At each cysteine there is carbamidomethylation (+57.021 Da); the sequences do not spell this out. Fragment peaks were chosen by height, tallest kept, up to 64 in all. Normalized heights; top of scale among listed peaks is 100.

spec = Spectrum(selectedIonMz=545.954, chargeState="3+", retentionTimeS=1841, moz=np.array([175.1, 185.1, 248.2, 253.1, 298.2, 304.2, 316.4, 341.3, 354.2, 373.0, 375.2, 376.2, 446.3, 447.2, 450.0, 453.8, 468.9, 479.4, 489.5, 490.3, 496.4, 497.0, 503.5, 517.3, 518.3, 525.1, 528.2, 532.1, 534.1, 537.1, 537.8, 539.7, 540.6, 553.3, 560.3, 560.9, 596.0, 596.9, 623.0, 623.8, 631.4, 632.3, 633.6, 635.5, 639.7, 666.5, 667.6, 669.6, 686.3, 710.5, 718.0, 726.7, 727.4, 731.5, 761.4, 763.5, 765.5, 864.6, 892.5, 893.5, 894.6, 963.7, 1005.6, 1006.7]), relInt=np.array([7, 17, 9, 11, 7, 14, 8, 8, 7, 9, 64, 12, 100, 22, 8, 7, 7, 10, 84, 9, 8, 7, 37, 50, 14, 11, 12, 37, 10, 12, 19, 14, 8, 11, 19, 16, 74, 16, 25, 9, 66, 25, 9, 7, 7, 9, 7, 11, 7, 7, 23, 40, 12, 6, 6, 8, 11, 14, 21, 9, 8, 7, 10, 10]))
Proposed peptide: ALLAAHGEELNAAAER
Estimated confidence: very high, 99%
Also possible: n/a
Modifications: none
Elemental formula: C69H114N22O24
Monoisotopic mass: 1634.8376 Da
Cleavages seen: 10 of 15
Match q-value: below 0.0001
From protein: Homoserine dehydrogenase (L860_03840, A0A9X5LU09)
Location: 119-134
Residues the ladder does not order: A1-L2, A4-E8
Fragment assignments: {"175.1": "y1+", "185.1": "b2+", "298.2": "b3+", "304.2": "y2+", "316.4": "y6++", "341.3": "a4+", "375.2": "y3+", "376.2": "y3+ 13C", "446.3": "y4+", "447.2": "y4+ 13C", "503.5": "b10++", "517.3": "y5+", "518.3": "y5+ 13C", "560.3": "b11++", "596.0": "b12++", "631.4": "y6+", "632.3": "y6+ 13C", "726.7": "y14++", "731.5": "b15++", "763.5": "b8+", "892.5": "b9+", "893.5": "b9+ 13C", "1005.6": "b10+"}

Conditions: This one is from Cutibacterium granulosum DSM 20700. Protease: trypsin. Acquired on Orbitrap Fusion Lumos with CID. MS2 resolution: low (0.5 m/z tolerance).